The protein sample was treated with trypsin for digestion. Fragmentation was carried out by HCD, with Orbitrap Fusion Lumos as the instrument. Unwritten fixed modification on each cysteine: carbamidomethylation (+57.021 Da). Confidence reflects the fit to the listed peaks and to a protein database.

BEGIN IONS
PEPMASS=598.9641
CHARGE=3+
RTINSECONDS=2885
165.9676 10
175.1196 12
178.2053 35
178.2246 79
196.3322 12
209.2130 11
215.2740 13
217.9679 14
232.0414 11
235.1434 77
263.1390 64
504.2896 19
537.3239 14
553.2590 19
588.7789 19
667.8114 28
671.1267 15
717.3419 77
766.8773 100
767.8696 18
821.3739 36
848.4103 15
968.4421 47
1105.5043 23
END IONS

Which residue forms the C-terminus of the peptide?
Arginine, i.e. R.

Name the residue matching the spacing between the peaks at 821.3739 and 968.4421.
Difference 147.0682, in line with phenylalanine (F) (residue mass 147.0684).

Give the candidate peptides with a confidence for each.
1. VYVVGTAHFSDDSK[GG]R 0.99

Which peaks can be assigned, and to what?
175.1196 y1 | 235.1434 a2 | 263.1390 b2 | 504.2896 y3 | 553.2590 y8²⁺ | 667.8114 y11²⁺ | 717.3419 y12²⁺ | 766.8773 y13²⁺ | 821.3739 y6 | 848.4103 y14²⁺ | 968.4421 y7 | 1105.5043 y8

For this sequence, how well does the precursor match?
m/z calculated: 598.9638. Resulting error: +0.5 ppm.

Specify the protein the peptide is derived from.
TraB domain-containing protein (TRABD, Q9H4I3), residues 75 to 89.

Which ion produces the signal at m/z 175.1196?
m/z 175.1196 represents y1, namely the last residue (R), charge 1+.

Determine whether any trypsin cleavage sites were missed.
Zero.